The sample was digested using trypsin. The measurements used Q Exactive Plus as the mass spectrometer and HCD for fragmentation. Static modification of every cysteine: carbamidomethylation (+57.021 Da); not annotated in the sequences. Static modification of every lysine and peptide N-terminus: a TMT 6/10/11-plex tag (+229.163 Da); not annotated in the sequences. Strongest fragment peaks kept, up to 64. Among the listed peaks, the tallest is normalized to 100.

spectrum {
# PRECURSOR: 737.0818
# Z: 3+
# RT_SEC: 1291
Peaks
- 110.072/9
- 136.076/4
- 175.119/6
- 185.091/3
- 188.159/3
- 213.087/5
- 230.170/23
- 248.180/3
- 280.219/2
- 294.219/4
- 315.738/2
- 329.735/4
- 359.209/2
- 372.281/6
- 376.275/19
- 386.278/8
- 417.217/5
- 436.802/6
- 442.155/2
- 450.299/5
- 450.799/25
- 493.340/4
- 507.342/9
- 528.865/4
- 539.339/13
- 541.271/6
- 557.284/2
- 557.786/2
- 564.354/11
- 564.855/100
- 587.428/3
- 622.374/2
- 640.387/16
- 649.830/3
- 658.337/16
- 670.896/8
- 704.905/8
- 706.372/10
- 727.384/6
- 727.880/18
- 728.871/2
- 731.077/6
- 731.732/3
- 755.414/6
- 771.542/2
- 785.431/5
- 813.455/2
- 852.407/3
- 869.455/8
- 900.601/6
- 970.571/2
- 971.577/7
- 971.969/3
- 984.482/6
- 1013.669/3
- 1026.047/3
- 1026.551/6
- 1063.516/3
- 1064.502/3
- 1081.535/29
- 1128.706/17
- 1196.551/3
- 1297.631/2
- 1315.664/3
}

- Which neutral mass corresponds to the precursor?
  2208.224 Da, i.e. (m/z − 1.00728) × 3.

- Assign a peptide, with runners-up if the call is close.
  KALELDPDNDTYK
Assignment confidence: confident, 99%
Not ruled out: nothing close

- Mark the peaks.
  - y1, 376.275
- y2, 539.339
- y3, 640.387
- y4, 755.414
- y5, 869.455
- y6, 984.482
- y7, 1081.535
- y7²⁺, 541.271
- y8, 1196.551
- b1, 587.428
- b1²⁺, 294.219
- b2²⁺, 329.735
- b3, 771.542
- b3²⁺, 386.278
- b4²⁺, 450.799
- b5, 1013.669
- b5²⁺, 507.342
- b6, 1128.706
- b6²⁺, 564.855
- b8²⁺, 670.896
- b10²⁺, 785.431
- y3-H2O, 622.374
- y7-H2O, 1063.516
- y7-NH3, 1064.502
- parent-H2O³⁺, 731.077
- DP-CO internal, 185.091
- DP internal, 213.087
- DPDN internal, 442.155
- immonium Y, 136.076
- tag ion, 230.170